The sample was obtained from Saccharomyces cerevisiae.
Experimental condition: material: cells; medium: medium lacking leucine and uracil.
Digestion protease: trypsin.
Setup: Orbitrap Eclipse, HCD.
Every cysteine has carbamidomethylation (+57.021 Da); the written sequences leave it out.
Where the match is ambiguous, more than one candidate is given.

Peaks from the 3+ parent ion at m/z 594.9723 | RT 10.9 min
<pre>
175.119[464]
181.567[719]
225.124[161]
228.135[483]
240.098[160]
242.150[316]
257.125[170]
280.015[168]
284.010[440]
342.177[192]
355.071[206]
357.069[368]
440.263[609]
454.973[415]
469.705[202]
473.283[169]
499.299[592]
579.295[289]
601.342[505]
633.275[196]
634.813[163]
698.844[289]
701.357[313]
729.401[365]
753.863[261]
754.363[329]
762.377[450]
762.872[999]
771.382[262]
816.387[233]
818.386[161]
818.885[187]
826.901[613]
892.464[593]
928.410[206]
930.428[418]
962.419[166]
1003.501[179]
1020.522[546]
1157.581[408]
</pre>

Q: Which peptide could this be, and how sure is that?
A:
1. LQQQQHQYQQQK[Acetyl]R, high

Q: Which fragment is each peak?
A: 175.119 -> y1+, 225.124 -> b2-NH3+, 242.150 -> b2+, 257.125 -> int(QQ), 473.283 -> y3+, 579.295 -> y8++, 601.342 -> y4+, 634.813 -> y9-NH3++, 698.844 -> y10-NH3++, 729.401 -> y5+, 762.872 -> y11-NH3++, 771.382 -> y11++, 826.901 -> y12-NH3++, 892.464 -> y6+, 1003.501 -> y7-NH3+, 1020.522 -> y7+, 1157.581 -> y8+

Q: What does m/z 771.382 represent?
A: m/z 771.382 is due to y11++, that is, the last 11 residues (QQQHQYQQQKR), charge 2+.